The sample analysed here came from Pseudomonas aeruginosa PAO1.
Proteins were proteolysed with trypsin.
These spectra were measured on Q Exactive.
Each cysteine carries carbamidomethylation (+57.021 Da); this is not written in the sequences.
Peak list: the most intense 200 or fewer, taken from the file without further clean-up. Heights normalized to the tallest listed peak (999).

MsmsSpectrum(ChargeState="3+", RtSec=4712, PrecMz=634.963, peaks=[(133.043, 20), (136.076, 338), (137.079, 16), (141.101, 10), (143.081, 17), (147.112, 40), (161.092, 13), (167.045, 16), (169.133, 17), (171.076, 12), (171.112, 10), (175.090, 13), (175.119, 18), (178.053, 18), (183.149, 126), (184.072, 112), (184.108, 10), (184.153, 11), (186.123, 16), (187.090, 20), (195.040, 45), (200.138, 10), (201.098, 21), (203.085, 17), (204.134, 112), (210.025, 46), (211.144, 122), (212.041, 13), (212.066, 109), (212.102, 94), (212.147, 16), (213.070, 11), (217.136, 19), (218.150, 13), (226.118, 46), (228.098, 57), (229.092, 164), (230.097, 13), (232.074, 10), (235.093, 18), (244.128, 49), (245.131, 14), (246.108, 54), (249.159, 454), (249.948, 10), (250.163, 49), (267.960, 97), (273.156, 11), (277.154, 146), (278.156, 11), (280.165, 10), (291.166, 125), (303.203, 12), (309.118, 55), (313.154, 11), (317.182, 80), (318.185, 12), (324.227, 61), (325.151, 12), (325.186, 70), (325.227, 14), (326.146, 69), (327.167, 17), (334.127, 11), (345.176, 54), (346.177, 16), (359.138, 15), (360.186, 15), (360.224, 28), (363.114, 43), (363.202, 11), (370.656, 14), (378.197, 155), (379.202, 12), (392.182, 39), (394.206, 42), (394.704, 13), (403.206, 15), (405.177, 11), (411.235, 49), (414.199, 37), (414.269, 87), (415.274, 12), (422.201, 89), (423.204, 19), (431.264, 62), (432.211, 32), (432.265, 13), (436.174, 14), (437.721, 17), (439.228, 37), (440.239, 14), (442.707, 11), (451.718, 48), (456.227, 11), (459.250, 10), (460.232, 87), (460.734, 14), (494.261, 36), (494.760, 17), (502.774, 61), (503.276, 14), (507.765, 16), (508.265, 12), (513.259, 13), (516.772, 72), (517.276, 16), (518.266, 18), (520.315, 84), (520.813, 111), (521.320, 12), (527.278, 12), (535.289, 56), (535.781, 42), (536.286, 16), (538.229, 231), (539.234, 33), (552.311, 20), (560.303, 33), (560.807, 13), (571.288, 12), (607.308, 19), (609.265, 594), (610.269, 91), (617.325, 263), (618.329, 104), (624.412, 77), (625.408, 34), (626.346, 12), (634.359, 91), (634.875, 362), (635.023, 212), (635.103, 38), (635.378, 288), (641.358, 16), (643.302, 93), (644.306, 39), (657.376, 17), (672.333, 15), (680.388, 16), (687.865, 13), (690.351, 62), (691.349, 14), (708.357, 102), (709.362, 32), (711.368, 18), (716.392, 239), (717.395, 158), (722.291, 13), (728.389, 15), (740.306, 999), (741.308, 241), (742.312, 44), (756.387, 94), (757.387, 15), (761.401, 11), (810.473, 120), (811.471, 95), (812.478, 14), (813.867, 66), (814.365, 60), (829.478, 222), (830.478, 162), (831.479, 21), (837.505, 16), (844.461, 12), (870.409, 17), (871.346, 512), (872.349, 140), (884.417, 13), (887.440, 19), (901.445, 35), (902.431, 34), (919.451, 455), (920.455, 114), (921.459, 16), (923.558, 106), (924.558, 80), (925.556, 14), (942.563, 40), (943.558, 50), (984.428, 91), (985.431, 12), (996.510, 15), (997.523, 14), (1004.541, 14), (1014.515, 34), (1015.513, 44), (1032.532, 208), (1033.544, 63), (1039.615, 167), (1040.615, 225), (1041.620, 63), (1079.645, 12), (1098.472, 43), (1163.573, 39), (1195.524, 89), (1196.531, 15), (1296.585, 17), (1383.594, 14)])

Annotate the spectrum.
y1 147.11, y2 204.13, y3 291.17, y4 378.20, y5 538.23, y6 609.27, y7 740.31, y7^2+ 370.66, y8 871.35, y8^2+ 436.17, y9 984.43, y10 1098.47, y11 1195.52, y13 1383.59, y15^2+ 813.87, y16^2+ 870.41, b2 277.15, b3 392.18, b5 607.31, b6 708.36, b7^2+ 403.21, b8 919.45, b8^2+ 460.23, b9 1032.53, b9^2+ 516.77, b10 1163.57, y2-H2O 186.12, y3-H2O 273.16, y4-H2O 360.19, y7-H2O 722.29, b6-H2O 690.35, b7-H2O^2+ 394.21, b8-H2O 901.45, b8-NH3 902.43, b8-NH3^2+ 451.72, b9-H2O 1014.52, b9-NH3 1015.51, b9-H2O^2+ 507.77, a2 249.16, a9 1004.54, internal MA-CO 175.09, internal PN-CO 184.11, internal MA 203.09, internal PN 212.10, internal LM-CO 217.14, internal AC 232.07, internal DK 244.13, internal LM 245.13, internal KST 317.18, internal PNL 325.19, internal MMA 334.13, internal MAC 363.11, internal DKST 432.21, internal PNLM 456.23, C(cam) immonium 133.04, Y immonium 136.08, Y immonium isotope 137.08, a2 isotope 250.16, b2 isotope 278.16, internal KST isotope 318.19, y4 isotope 379.20, b7-H2O^2+ isotope 394.70, b8^2+ isotope 460.73, b9-H2O^2+ isotope 508.27, b9^2+ isotope 517.28, y5 isotope 539.23, y6 isotope 610.27, b6-H2O isotope 691.35, b6 isotope 709.36, y7 isotope 741.31, y7 2nd isotope 742.31, y15^2+ isotope 814.37, y8 isotope 872.35, b8 isotope 920.46, b8 2nd isotope 921.46, y9 isotope 985.43, y11 isotope 1196.53

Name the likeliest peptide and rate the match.
YIDKSTPNLMMACSSGK (confidence 99%)

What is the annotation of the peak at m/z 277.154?
The annotation at m/z 277.154 is b2, which stands for the first 2 residues (YI), charge 1+.

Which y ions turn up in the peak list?
y1, y2, y3, y4, y5, y6, y7, y8, y9, y10, y11, y13, y15 and y16.